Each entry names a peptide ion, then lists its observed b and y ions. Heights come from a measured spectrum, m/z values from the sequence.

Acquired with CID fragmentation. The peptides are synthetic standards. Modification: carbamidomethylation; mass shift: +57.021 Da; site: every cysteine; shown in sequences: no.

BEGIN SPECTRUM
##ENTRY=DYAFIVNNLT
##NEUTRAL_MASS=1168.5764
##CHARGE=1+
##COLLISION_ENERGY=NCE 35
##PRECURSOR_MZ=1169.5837
peak_mz | I(rel) (%) | label
:--- | :--- | :---
497.203 | 2 | b4
560.304 | 3 | y5
610.287 | 5 | b5
673.388 | 3 | y6
709.356 | 11 | b6
820.456 | 5 | y7
823.398 | 4 | b7
891.493 | 2 | y8
937.441 | 13 | b8
1050.526 | 100 | b9
END SPECTRUM

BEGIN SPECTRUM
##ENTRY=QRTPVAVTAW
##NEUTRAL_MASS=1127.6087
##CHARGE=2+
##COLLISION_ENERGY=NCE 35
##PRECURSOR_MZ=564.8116
peak_mz | I(rel) (%) | label
:--- | :--- | :---
205.097 | 47 | y1
276.134 | 17 | y2
285.167 | 2 | b2
377.182 | 53 | y3
386.215 | 3 | b3
427.248 | 16 | b8^2
462.767 | 57 | b9^2
476.250 | 9 | y4
547.287 | 15 | y5
582.336 | 14 | b5
653.373 | 11 | b6
743.409 | 4 | y7
752.441 | 100 | b7
844.456 | 3 | y8
853.489 | 24 | b8
924.526 | 59 | b9
END SPECTRUM

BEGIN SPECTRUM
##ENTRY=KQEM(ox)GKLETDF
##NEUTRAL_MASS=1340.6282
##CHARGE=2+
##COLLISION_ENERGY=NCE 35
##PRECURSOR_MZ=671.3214
peak_mz | I(rel) (%) | label
:--- | :--- | :---
257.161 | 3 | b2
281.113 | 6 | y2
382.161 | 7 | y3
386.203 | 8 | b3
480.745 | 6 | b8^2
511.203 | 4 | y4
531.268 | 12 | b9^2
533.239 | 4 | b4
588.782 | 100 | b10^2
590.260 | 6 | b5
607.274 | 12 | y10^2
624.288 | 6 | y5
718.355 | 17 | b6
752.383 | 3 | y6
809.404 | 8 | y7
831.439 | 8 | b7
956.439 | 12 | y8
960.482 | 22 | b8
1061.530 | 3 | b9
1085.482 | 14 | y9
1176.557 | 1 | b10
1213.541 | 11 | y10
END SPECTRUM

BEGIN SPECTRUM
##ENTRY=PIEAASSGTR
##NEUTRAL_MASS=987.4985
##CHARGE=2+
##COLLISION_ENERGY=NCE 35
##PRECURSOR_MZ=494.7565
peak_mz | I(rel) (%) | label
:--- | :--- | :---
175.119 | 2 | y1
211.144 | 27 | b2
276.167 | 1 | y2
333.188 | 6 | y3
340.187 | 21 | b3
411.224 | 15 | b4
420.220 | 9 | y4
446.230 | 3 | y9^2
482.261 | 16 | b5
507.252 | 27 | y5
569.293 | 4 | b6
578.289 | 30 | y6
649.326 | 34 | y7
778.369 | 100 | y8
891.453 | 6 | y9
END SPECTRUM

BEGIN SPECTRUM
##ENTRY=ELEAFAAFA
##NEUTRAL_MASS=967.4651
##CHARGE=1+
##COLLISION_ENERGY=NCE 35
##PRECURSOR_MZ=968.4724
peak_mz | I(rel) (%) | label
:--- | :--- | :---
526.266 | 2 | y5
590.282 | 4 | b5
661.319 | 10 | b6
726.346 | 1 | y7
732.356 | 46 | b7
839.430 | 1 | y8
879.425 | 100 | b8
END SPECTRUM

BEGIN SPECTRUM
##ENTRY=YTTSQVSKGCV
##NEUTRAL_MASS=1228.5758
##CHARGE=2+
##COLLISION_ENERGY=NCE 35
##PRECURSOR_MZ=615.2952
peak_mz | I(rel) (%) | label
:--- | :--- | :---
265.118 | 18 | b2
278.117 | 7 | y2
325.171 | 3 | y6^2
335.138 | 16 | y3
366.166 | 2 | b3
389.200 | 4 | y7^2
432.716 | 1 | y8^2
448.230 | 4 | b8^2
453.198 | 6 | b4
463.233 | 34 | y4
476.740 | 2 | b9^2
483.240 | 34 | y9^2
533.763 | 12 | y10^2
550.265 | 100 | y5
556.756 | 78 | b10^2
581.257 | 33 | b5
649.334 | 77 | y6
680.325 | 36 | b6
767.357 | 14 | b7
777.392 | 27 | y7
864.424 | 40 | y8
895.452 | 37 | b8
952.473 | 23 | b9
965.472 | 66 | y9
1066.520 | 3 | y10
1112.504 | 9 | b10
END SPECTRUM

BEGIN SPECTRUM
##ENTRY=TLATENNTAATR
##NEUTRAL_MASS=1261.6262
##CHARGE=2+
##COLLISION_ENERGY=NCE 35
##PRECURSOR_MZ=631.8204
peak_mz | I(rel) (%) | label
:--- | :--- | :---
215.139 | 21 | b2
276.167 | 29 | y2
286.176 | 21 | b3
347.204 | 33 | y3
374.191 | 8 | y7^2
387.224 | 21 | b4
418.241 | 25 | y4
438.712 | 8 | y8^2
489.236 | 29 | y9^2
516.266 | 83 | b5
519.289 | 25 | y5
524.755 | 100 | y10^2
581.297 | 25 | y11^2
744.352 | 21 | b7
747.374 | 83 | y7
845.400 | 8 | b8
876.417 | 50 | y8
916.437 | 17 | b9
977.465 | 71 | y9
987.474 | 25 | b10
1048.502 | 100 | y10
1088.522 | 12 | b11
END SPECTRUM

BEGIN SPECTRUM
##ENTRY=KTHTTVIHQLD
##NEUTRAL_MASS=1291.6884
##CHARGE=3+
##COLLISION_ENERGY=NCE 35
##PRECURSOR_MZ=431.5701
peak_mz | I(rel) (%) | label
:--- | :--- | :---
134.045 | 16 | y1
234.632 | 5 | b4^2
247.129 | 26 | y2
285.156 | 21 | b5^2
334.690 | 32 | b6^2
362.703 | 11 | y6^2
367.209 | 16 | b3
375.187 | 58 | y3
391.232 | 11 | b7^2
413.227 | 21 | y7^2
459.761 | 26 | b8^2
463.751 | 11 | y8^2
468.257 | 11 | b4
512.246 | 16 | y4
523.791 | 100 | b9^2
532.280 | 16 | y9^2
580.333 | 63 | b10^2
582.804 | 26 | y10^2
625.330 | 42 | y5
724.399 | 37 | y6
825.446 | 5 | y7
END SPECTRUM

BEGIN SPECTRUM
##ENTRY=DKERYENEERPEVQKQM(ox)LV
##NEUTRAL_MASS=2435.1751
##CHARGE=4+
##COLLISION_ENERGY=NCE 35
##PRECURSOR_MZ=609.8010
peak_mz | I(rel) (%) | label
:--- | :--- | :---
231.170 | 2 | y2
373.172 | 2 | b3
411.193 | 6 | b6^2
450.541 | 2 | b10^3
529.273 | 6 | b4
532.736 | 17 | b8^2
544.294 | 2 | y9^2
558.929 | 5 | b13^3
597.257 | 6 | b9^2
601.615 | 6 | b14^3
622.345 | 2 | y10^2
634.359 | 5 | y5
644.313 | 2 | b15^3
675.308 | 6 | b10^2
686.866 | 18 | y11^2
688.677 | 15 | y16^3
692.336 | 3 | b5
731.692 | 100 | y17^3
736.011 | 8 | b17^3
751.388 | 6 | y12^2
762.418 | 3 | y6
773.706 | 14 | b18^3
774.390 | 6 | y18^3
788.355 | 6 | b12^2
808.409 | 11 | y13^2
821.379 | 3 | b6
837.890 | 8 | b13^2
901.919 | 11 | b14^2
965.966 | 5 | b15^2
END SPECTRUM

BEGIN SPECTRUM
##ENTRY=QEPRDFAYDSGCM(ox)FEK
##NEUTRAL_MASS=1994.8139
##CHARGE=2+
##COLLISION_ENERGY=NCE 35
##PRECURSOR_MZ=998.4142
peak_mz | I(rel) (%) | label
:--- | :--- | :---
626.289 | 2 | b5
787.311 | 2 | y6
844.395 | 1 | b7
860.840 | 2 | b14^2
869.864 | 29 | y14^2
874.343 | 20 | y7
925.361 | 7 | b15^2
934.385 | 8 | y15^2
989.370 | 100 | y8
1007.458 | 2 | b8
1122.485 | 14 | b9
1223.471 | 1 | y10
1370.539 | 7 | y11
END SPECTRUM

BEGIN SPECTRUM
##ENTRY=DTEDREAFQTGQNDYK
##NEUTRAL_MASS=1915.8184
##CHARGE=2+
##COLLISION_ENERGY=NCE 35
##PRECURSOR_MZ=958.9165
peak_mz | I(rel) (%) | label
:--- | :--- | :---
310.176 | 27 | y2
425.203 | 2 | y3
539.246 | 6 | y4
617.253 | 4 | b5
650.794 | 2 | y11^2
667.305 | 2 | y5
689.797 | 2 | b12^2
724.326 | 18 | y6
728.844 | 50 | y12^2
746.295 | 8 | b6
786.358 | 32 | y13^2
804.332 | 2 | b14^2
817.332 | 18 | b7
825.374 | 23 | y7
850.879 | 4 | y14^2
885.864 | 4 | b15^2
901.403 | 100 | y15^2
964.401 | 8 | b8
1092.459 | 30 | b9
1100.501 | 11 | y9
1171.538 | 7 | y10
1193.507 | 16 | b10
1250.528 | 5 | b11
1300.580 | 4 | y11
1378.587 | 10 | b12
1492.630 | 12 | b13
1607.657 | 82 | b14
1770.720 | 7 | b15
END SPECTRUM